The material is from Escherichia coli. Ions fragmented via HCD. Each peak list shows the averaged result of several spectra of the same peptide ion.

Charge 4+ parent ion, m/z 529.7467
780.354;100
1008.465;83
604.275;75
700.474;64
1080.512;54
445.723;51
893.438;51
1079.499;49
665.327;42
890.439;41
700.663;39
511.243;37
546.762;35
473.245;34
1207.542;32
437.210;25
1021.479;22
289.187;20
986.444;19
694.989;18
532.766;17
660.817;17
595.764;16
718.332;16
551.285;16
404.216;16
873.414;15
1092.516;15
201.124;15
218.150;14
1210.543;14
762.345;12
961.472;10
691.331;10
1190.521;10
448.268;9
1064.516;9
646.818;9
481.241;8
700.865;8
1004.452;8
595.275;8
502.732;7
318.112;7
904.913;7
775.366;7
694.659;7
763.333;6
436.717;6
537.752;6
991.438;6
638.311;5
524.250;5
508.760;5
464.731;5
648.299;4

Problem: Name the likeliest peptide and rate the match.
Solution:
1. KYRPETDM(ox)ADLDNFDAAK [probable, 95%]

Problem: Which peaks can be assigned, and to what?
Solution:
780.354,y7
1008.465,y9
1080.512,y10 iso1
445.723,b7^2+
893.438,y8
1079.499,y10
665.327,y6
890.439,b7
437.210,b7-NH3^2+
289.187,y3
551.285,y5
404.216,y4
873.414,b7-NH3
201.124,y2-NH3
218.150,y2
762.345,y7-H2O
448.268,b3
763.333,y7-NH3
436.717,b7-H2O^2+
991.438,y9-NH3
648.299,y6-NH3

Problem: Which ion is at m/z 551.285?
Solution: m/z 551.285, ion y5, the last 5 residues (FDAAK), charge 1+.

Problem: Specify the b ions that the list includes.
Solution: b3 and b7.

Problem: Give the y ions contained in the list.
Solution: y2, y3, y4, y5, y6, y7, y8, y9 and y10.